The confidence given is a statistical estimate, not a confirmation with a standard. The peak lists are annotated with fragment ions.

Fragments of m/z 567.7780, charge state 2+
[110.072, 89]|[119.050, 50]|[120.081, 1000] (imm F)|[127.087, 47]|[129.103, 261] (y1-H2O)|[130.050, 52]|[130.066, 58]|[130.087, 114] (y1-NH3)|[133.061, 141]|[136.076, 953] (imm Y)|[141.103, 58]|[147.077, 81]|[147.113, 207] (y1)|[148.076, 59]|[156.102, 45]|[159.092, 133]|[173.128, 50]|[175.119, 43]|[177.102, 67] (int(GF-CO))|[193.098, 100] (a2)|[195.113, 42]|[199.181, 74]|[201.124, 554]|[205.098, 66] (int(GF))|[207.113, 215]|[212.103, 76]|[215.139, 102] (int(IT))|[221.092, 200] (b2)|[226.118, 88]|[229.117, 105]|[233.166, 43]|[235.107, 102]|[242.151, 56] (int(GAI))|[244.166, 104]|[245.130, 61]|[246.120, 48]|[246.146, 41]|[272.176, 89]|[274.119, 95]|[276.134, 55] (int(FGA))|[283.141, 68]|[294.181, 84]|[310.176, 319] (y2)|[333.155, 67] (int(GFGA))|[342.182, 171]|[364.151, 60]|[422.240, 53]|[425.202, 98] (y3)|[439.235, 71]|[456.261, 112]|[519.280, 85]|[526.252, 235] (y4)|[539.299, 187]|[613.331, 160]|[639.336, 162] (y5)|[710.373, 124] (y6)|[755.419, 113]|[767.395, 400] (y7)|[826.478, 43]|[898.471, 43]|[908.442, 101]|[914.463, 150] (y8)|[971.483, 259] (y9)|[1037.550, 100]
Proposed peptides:
1) YGFGAITDYK - very strong
Modified residues: none; Matched intensity: 55%; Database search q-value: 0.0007; Source protein: Histone demethylase JHD2 (JHD2, P47156); Position in protein: 540-549; Species: Saccharomyces cerevisiae; Precursor neutral mass: 1133.541 Da; Termini: one end was not made by the enzyme; Order taken from the database: none

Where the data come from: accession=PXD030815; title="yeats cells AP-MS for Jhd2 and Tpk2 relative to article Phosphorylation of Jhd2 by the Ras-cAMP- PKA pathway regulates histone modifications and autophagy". Taxonomy: Saccharomyces cerevisiae. The sample was digested using trypsin. Mass spectrometer Q Exactive HF, fragmentation HCD.